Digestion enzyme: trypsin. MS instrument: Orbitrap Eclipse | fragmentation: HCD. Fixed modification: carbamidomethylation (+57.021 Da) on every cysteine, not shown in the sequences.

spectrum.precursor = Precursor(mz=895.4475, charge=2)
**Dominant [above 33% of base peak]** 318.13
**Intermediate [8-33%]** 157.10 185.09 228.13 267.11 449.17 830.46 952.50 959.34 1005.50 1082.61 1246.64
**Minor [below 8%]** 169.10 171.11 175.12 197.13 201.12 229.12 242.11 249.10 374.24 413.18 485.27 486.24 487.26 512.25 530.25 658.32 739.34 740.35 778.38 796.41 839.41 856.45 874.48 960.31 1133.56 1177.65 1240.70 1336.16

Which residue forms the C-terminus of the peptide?
D = aspartate.

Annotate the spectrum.
318.13 is y(3) +PSD, 449.17 is y(4) +M, 228.13 is b(2) +LN, 530.25 is b(5) +SNT, 658.32 is b(6) +Q, 856.45 is b(8) +VV, 1082.61 is b(10) +LL, 1240.70 is b(12) +SA, 512.25 is b(5)-H2O, 740.35 is b(7)-NH3, 839.41 is b(8)-NH3, 952.50 is b(9)-NH3, 157.10 is int. PS-CO, 185.09 is int. PS, 201.12 is int. LS

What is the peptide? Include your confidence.
- LNSNTQVVLLSATMPSD | high, 99%

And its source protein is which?
RNA helicase (LOC100769812, A0A8C2LSK1), residues 203 to 219 (other genes whose proteins hold it: 1).

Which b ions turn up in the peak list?
b2, b5, b6, b8, b10 and b12.

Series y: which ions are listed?
y3 and y4.